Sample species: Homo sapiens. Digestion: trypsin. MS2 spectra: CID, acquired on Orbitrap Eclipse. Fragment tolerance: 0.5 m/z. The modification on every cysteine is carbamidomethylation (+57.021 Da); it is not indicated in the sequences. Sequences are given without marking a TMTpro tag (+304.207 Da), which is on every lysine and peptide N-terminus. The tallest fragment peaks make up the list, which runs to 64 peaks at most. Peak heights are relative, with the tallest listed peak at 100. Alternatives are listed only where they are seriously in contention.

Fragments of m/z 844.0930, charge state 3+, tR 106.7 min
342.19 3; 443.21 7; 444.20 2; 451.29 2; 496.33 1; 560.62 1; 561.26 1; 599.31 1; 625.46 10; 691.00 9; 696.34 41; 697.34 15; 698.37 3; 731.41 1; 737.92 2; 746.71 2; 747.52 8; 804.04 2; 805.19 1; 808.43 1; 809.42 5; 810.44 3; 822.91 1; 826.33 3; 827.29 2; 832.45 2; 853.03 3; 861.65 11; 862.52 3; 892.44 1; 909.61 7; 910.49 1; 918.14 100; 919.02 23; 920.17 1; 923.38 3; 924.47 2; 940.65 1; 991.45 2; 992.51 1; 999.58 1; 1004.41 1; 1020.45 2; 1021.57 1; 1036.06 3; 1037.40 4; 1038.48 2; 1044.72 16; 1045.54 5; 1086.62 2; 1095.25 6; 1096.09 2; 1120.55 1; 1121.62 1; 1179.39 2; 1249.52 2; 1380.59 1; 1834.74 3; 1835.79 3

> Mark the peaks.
{"342.19": "y_3", "443.21": "y_4", "599.31": "y_6", "696.34": "y_7", "809.42": "y_8", "923.38": "y_9", "1037.40": "y_10", "892.44": "b_5", "991.45": "b_6", "1120.55": "b_7", "625.46": "b_8++", "1380.59": "b_9", "691.00": "b_9++", "747.52": "b_10++", "861.65": "b_12++", "1834.74": "b_13", "918.14": "b_13++", "1044.72": "b_16++", "1095.25": "b_17++", "444.20": "y_4 isotope", "697.34": "y_7 isotope", "810.44": "y_8 isotope", "924.47": "y_9 isotope", "992.51": "b_6 isotope", "1038.48": "y_10 isotope", "1121.62": "b_7 isotope", "1835.79": "b_13 isotope"}

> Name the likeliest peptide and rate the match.
ETIEDVEEMLNNLPGVTSVH
Probability: 0.99
Not ruled out: none

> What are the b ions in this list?
b5, b6, b7, b8, b9, b10, b12, b13, b16 and b17.